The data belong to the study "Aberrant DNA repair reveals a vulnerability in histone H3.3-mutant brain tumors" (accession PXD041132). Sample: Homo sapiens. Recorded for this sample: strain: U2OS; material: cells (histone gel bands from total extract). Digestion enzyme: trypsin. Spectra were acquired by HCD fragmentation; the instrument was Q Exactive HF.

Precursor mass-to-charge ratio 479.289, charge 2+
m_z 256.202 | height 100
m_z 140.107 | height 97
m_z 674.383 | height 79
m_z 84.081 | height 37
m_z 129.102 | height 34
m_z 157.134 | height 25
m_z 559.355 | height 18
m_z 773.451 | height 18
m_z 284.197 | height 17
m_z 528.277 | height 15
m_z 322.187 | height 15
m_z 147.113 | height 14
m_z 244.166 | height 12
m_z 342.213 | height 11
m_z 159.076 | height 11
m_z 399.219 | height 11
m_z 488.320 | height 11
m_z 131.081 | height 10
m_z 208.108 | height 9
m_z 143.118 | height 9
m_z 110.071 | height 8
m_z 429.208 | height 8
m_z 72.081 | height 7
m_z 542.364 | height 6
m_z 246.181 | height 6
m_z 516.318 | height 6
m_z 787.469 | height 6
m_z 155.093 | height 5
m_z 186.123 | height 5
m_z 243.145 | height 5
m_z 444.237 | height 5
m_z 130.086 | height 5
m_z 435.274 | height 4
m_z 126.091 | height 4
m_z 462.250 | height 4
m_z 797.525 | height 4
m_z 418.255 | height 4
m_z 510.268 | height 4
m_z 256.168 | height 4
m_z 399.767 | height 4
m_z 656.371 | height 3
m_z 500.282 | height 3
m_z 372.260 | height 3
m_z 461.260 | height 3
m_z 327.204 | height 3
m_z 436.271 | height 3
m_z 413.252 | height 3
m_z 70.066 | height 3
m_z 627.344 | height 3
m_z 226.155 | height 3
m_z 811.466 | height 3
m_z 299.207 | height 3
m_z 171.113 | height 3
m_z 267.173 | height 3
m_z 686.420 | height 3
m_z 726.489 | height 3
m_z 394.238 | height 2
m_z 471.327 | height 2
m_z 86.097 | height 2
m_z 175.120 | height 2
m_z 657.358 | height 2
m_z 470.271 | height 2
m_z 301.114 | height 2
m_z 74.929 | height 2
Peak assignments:
y1: 147.113
y2: 246.181
y5: 488.320
y6: 559.355
y7: 674.383
y8: 773.451
b2: 284.197
b8: 811.466
y1-H2O: 129.102
y1-NH3: 130.086
y7-H2O: 656.371
y7-NH3: 657.358
b2-NH3: 267.173
a1: 157.134
a2: 256.202
GK internal: 186.123
GGK internal: 243.145
DAGG internal: 301.114
GGKV internal: 342.213
V immonium: 72.081
K-NH3 immonium: 84.081
Suggested sequence: K[+56.0262]VDAGGKVK (90%)
Matched intensity: 56%; Bond coverage: 6 of 8; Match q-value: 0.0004; Protein: Large ribosomal subunit protein eL6 (RPL6, Q02878); Residues: 20-28; Organism: Homo sapiens; Residues whose order the peaks leave open: G5-K7